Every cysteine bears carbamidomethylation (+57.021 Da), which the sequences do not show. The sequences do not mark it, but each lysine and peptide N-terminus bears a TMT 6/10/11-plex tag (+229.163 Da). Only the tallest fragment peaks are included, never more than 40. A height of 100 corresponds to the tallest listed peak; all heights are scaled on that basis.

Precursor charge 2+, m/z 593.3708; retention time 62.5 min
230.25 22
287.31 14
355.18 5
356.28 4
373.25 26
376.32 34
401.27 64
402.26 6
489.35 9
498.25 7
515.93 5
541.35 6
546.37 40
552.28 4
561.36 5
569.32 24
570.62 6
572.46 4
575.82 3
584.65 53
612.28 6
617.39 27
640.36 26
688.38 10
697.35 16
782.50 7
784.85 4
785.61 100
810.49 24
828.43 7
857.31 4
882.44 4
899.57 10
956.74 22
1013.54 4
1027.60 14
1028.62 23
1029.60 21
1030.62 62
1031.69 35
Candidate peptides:
  GNPAAGLK, 99%
Modifications: only the fixed ones | Formula: C47[13C]8H94N12[15N]2O14 | Monoisotopic mass: 1184.7283 Da | Taxon: Paratrimastix pyriformis | Observed mass: 1184.727 Da
Peak assignments:
mz,ion
785.61,y(6)
401.27,b(2)
584.65,prec-H2O^2+
546.37,y(3)
376.32,y(1)
617.39,y(4)
373.25,a(2)
640.36,b(5)
569.32,b(4)
810.49,b(7)
697.35,b(6)
287.31,b(1)
688.38,y(5)
899.57,y(7)
489.35,y(2)
498.25,b(3)
782.50,a(7)
402.26,b(2) iso1
612.28,a(5)
541.35,a(4)
552.28,b(4)-NH3
882.44,y(7)-NH3

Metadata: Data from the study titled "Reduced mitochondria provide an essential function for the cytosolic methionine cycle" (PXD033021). Taxonomy: Paratrimastix pyriformis. The sample was digested using trypsin. Measured on Orbitrap Fusion (CID). Fragment tolerance: 0.5 m/z.